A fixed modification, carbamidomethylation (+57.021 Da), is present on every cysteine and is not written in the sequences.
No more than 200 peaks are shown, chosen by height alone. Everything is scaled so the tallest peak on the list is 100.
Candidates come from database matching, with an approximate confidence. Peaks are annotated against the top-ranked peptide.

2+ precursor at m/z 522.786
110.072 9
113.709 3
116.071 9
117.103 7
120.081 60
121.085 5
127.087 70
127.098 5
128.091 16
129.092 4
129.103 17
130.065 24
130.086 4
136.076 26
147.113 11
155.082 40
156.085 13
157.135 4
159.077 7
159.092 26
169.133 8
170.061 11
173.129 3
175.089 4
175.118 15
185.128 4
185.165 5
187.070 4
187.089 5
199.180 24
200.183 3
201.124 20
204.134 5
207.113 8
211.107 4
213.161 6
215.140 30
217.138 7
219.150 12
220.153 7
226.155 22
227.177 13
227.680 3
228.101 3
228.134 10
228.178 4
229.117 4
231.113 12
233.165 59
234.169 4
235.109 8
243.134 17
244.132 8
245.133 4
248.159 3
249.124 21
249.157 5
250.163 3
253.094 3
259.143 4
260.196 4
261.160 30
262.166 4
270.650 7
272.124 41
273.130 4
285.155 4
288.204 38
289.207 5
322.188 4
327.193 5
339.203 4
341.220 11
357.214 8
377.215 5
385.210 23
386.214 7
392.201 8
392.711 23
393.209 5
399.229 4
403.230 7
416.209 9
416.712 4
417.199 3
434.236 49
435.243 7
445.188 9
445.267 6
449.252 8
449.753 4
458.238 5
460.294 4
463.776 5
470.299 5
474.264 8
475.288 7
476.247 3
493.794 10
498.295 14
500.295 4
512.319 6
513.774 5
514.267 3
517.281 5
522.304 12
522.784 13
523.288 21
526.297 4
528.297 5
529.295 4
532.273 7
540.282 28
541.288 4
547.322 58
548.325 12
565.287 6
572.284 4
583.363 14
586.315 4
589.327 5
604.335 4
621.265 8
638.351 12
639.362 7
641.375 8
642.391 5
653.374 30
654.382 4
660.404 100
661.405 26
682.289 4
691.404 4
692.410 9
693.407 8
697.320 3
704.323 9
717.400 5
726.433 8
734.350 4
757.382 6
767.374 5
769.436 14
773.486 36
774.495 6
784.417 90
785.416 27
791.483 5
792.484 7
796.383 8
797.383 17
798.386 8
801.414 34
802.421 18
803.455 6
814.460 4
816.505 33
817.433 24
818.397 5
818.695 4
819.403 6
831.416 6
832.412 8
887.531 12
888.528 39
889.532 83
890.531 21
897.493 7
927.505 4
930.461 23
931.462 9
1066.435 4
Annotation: {"110.072": "Imm-H", "120.081": "Imm-F", "121.085": "Imm-F 13C", "175.118": "y1", "233.165": "a2", "234.169": "a2 13C", "261.160": "b2", "262.166": "b2 13C", "270.650": "y4^2", "288.204": "y2", "289.207": "y2 13C", "327.193": "y5^2", "392.201": "b3", "392.711": "y6^2", "393.209": "y6^2 13C", "403.230": "y3", "449.252": "y7^2", "449.753": "y7^2 13C", "513.774": "precursor-H2O^2", "514.267": "precursor-NH3^2", "522.784": "precursor^2", "540.282": "y4", "541.288": "y4 13C", "653.374": "y5", "654.382": "y5 13C", "757.382": "b6", "767.374": "y6-NH3", "784.417": "y6", "785.416": "y6 13C", "897.493": "y7"}
Leading candidate: FIMLHDIR [99%]
Modified residues: none | Chemical formula: C48H77N13O11S | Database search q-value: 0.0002

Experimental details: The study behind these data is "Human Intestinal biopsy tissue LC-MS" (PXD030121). The sample derives from Homo sapiens. Conditions of this sample: material: colon biopsy tissue; clinical group: severe ulcerative colitis; treatment: none (no infliximab history). Proteolytic enzyme: trypsin. The measurements used Orbitrap Exploris 480 as the mass spectrometer and HCD for fragmentation.